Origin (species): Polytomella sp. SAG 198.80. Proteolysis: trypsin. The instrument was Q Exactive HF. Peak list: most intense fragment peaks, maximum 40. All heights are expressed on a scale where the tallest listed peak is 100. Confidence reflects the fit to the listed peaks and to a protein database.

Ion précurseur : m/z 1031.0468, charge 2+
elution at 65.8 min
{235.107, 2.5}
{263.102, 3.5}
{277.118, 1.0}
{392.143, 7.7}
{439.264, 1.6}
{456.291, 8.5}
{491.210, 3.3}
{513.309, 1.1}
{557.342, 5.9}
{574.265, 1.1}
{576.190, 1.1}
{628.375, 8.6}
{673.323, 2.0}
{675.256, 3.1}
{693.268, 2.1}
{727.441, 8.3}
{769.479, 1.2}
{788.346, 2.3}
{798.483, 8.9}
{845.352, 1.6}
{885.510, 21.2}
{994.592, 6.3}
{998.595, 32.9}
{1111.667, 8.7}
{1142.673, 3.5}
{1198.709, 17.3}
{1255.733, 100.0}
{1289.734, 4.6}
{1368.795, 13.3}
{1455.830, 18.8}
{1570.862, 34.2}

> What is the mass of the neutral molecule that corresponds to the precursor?
2060.079 Da, the result of (m/z minus 1.00728) times 2.

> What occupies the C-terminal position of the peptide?
Arginine, R.

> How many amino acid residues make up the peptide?
20 residues in total.

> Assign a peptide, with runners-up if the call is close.
DFEVDSIGSILSAVATPALR
P(correct): 99%

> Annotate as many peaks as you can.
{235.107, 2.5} a(2)
{263.102, 3.5} b(2)
{277.118, 1.0} internal-FE
{392.143, 7.7} b(3)
{439.264, 1.6} y(4)-NH3
{456.291, 8.5} y(4)
{491.210, 3.3} b(4)
{513.309, 1.1} ?
{557.342, 5.9} y(5)
{574.265, 1.1} ?
{576.190, 1.1} ?
{628.375, 8.6} y(6)
{673.323, 2.0} ?
{675.256, 3.1} b(6)-H2O
{693.268, 2.1} b(6)
{727.441, 8.3} y(7)
{769.479, 1.2} ?
{788.346, 2.3} b(7)-H2O
{798.483, 8.9} y(8)
{845.352, 1.6} b(8)-H2O
{885.510, 21.2} y(9)
{994.592, 6.3} ?
{998.595, 32.9} y(10)
{1111.667, 8.7} y(11)
{1142.673, 3.5} ?
{1198.709, 17.3} y(12)
{1255.733, 100.0} y(13)
{1289.734, 4.6} ?
{1368.795, 13.3} y(14)
{1455.830, 18.8} y(15)
{1570.862, 34.2} y(16)

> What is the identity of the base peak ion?
The ion at m/z 1255.733 is y(13), corresponding to the last 13 residues (GSILSAVATPALR), charge 1+.

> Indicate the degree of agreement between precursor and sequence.
We calculate m/z 1031.0468, so the error is 0.0 ppm.